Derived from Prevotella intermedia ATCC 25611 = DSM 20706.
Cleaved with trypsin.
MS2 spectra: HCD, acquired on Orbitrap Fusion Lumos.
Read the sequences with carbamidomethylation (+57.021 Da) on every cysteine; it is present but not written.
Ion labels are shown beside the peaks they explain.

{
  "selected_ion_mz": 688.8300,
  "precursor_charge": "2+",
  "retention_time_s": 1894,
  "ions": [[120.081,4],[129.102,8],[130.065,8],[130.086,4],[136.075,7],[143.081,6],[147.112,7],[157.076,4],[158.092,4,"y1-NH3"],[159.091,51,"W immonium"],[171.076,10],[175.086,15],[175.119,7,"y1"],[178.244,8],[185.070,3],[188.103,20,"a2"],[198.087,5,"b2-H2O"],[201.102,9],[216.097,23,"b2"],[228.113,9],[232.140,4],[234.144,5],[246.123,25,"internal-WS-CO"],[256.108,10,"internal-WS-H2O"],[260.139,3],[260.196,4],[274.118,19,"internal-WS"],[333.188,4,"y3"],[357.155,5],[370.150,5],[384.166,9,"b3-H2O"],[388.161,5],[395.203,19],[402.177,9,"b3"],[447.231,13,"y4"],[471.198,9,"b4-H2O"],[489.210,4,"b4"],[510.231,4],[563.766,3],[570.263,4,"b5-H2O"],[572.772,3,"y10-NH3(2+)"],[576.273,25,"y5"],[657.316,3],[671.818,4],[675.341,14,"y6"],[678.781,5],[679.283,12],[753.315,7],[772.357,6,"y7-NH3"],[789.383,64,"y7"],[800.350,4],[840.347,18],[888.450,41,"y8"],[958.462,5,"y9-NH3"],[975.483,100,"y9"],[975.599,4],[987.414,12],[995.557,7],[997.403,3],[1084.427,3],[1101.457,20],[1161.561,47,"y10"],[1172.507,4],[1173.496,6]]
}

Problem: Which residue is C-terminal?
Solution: Arginine, symbol R.

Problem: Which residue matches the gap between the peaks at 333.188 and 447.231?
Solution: Spacing 114.043 -> asparagine (N), residue mass 114.043.

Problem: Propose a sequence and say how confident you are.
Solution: NTWSVNVENGTR, 99%

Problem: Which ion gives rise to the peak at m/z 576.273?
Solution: Ion: y5. m/z: 576.273. Corresponds to the last 5 residues (ENGTR), charge 1+.

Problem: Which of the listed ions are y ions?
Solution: y1, y3, y4, y5, y6, y7, y8, y9 and y10.